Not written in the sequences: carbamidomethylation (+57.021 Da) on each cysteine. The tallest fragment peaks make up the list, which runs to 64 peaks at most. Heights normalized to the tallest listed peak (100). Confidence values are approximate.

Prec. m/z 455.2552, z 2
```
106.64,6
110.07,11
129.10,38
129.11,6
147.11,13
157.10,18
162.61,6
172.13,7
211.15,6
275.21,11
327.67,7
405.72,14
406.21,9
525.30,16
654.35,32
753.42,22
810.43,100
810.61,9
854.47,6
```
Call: VGVESYKK - 99%
Elemental formula: C41H68N10O13
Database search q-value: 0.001
Source protein: aldehyde dehydrogenase (NAD(+)) (RvY_07732-1, A0A1D1V8A1)
Protein's organism: Ramazzottius varieornatus
Precursor neutral mass: 908.496 Da
Identified fragments:
```
106.64,6 = none
110.07,11 = none
129.10,38 = a2
129.11,6 = none
147.11,13 = y1
157.10,18 = b2
162.61,6 = none
172.13,7 = none
211.15,6 = none
275.21,11 = y2
327.67,7 = y5++
405.72,14 = y7++
406.21,9 = none
525.30,16 = y4
654.35,32 = y5
753.42,22 = y6
810.43,100 = y7
810.61,9 = none
854.47,6 = none
```

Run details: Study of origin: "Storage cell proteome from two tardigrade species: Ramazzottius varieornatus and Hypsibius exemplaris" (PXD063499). The study covers Ramazzottius varieornatus and Hypsibius exemplaris. Conditions of this sample: material: storage cells; treatment: starved 48 h. The peptides come from proteins digested with trypsin. MS2 spectra: HCD, acquired on Orbitrap Exploris 480.